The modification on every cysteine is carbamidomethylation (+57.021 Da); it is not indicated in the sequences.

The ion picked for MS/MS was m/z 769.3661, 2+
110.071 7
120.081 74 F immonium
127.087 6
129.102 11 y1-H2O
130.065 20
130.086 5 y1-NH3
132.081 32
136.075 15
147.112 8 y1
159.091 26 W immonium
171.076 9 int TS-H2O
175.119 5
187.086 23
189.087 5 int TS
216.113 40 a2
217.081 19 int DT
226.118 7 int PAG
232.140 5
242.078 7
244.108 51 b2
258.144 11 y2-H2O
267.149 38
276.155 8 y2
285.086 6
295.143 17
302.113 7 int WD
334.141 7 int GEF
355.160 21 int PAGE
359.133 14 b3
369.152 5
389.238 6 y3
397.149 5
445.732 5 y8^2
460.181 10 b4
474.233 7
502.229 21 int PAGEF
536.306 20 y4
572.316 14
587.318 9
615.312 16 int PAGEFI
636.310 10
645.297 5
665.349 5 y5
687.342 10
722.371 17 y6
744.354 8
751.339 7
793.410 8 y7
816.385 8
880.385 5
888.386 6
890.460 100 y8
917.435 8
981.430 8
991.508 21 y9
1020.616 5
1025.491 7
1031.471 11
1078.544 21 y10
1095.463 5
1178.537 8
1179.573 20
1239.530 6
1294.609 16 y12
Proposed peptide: GWDTSTPAGEFIEK, 99%
Formula: C69H100N16O24
Monoisotopic mass: 1536.7096 Da
Precursor error: +5.2 ppm
Share of listed intensity explained: 62%
Bonds covered: 12 of 13
Source protein: Oxaloacetate tautomerase FAHD1, mitochondrial (MEDL_37561, A0A8S3T1B3)
Protein positions: 120-133
Measured neutral mass: 1536.718 Da
Order taken from the database: G1-W2

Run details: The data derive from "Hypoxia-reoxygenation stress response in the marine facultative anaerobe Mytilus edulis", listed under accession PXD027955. The sample was sourced from Mytilus edulis. Experimental condition: material: digestive gland mitochondria; extract: phosphoprotein enrichment; treatment: hypoxia-reoxygenation (10 min anoxia, 15 min reoxygenation). Proteolysis: trypsin. The mass spectrometer used for acquisition was Q Exactive.